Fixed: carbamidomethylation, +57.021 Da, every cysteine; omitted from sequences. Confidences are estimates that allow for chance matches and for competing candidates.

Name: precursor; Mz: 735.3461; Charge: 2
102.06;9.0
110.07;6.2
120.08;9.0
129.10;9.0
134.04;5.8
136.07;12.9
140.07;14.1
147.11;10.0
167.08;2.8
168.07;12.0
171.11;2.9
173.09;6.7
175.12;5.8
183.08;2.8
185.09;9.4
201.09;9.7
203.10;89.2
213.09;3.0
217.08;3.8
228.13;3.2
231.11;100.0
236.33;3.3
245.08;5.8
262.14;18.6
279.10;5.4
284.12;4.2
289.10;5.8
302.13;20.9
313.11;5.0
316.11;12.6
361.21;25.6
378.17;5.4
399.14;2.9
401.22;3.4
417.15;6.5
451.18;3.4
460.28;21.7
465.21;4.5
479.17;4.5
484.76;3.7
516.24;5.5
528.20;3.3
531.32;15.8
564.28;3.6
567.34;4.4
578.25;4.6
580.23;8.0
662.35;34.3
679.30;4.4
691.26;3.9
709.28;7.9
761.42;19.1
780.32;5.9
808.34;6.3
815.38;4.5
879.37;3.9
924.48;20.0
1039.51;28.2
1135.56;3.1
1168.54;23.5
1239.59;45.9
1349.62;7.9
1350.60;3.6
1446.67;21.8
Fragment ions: y1 (147.11); y2 (262.14); y3 (361.21); y4 (460.28); y5 (531.32); y6 (662.35); y7 (761.42); y8 (924.48); y9 (1039.51); y10 (1168.54); y11 (1239.59); b3 (302.13); b6 (709.28); b7 (808.34); y1-H2O (129.10); y12-H2O (1350.60); b2-H2O (213.09); b3-H2O (284.12); b5-H2O (528.20); b6-H2O (691.26); a2 (203.10); internal-AV (171.11); internal-EA-CO (173.09); internal-EA-H2O (183.08); internal-EA (201.09); internal-ED-CO (217.08); internal-ED (245.08); internal-DY (279.10); internal-AED (316.11); internal-DYV (378.17); internal-VMAV (401.22); internal-YVMA (465.21); internal-AEDY (479.17); imm E (102.06); imm Y (136.07)
Leading candidate: TEAEDYVMAVVDK
Reliability: 99%
Modifications: none | Theoretical neutral mass: 1468.6756 Da | Mass error: +1.4 ppm | Explained intensity: 65% | From protein: Microtubule-associated protein 1B (Map1b, P15205) | Location: 1033-1045 | Taxon: Rattus norvegicus | Order not shown by the fragments: T1-E2

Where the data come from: Source organism: Rattus norvegicus. Protein cleavage by trypsin. Acquisition instrument: Q Exactive.